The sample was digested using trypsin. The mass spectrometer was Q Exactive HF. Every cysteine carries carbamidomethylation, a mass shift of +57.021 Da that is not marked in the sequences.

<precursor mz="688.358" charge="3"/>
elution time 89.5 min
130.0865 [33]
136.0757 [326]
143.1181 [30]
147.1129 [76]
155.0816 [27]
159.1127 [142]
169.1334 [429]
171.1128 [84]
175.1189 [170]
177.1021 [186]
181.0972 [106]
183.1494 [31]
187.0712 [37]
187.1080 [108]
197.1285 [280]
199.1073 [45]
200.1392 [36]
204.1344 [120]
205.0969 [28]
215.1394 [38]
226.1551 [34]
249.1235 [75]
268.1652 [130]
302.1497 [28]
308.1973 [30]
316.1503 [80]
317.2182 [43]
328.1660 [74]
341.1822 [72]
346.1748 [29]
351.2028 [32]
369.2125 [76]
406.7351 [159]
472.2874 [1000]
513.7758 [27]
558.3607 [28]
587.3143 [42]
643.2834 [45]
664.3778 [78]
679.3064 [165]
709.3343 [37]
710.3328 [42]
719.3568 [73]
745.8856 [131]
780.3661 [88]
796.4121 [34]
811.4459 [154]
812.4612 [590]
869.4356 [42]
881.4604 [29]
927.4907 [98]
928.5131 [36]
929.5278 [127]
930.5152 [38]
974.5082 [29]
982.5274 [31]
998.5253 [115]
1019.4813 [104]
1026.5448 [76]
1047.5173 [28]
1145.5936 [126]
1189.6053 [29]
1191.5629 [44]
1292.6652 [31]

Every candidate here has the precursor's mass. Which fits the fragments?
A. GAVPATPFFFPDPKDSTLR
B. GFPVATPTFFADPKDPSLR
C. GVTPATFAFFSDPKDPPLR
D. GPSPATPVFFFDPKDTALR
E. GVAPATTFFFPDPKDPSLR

GFPVATPTFFADPKDPSLR, listed as B. Tally of matched b and y ions: 1 for A, 14 for B, 1 for C, 2 for D and 6 for E.

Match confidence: firm
Assignments: 175.1189 y1; 472.2874 y4; 587.3143 y5; 812.4612 y7; 406.7351 y7++; 927.4907 y8; 998.5253 y9; 1145.5936 y10; 1292.6652 y11; 745.8856 y13++; 796.4121 y14++; 881.4604 y16++; 205.0969 b2; 302.1497 b3; 177.1021 a2; 143.1181 int. VA-CO; 169.1334 int. PV-CO; 171.1128 int. VA; 181.0972 int. TP-H2O; 187.0712 int. AD; 197.1285 int. PV; 199.1073 int. TP; 226.1551 int. PK; 249.1235 int. TF; 268.1652 int. PVA; 328.1660 int. PTF-H2O; 341.1822 int. DPK; 346.1748 int. PTF; 369.2125 int. PVAT; 679.3064 int. PTFFAD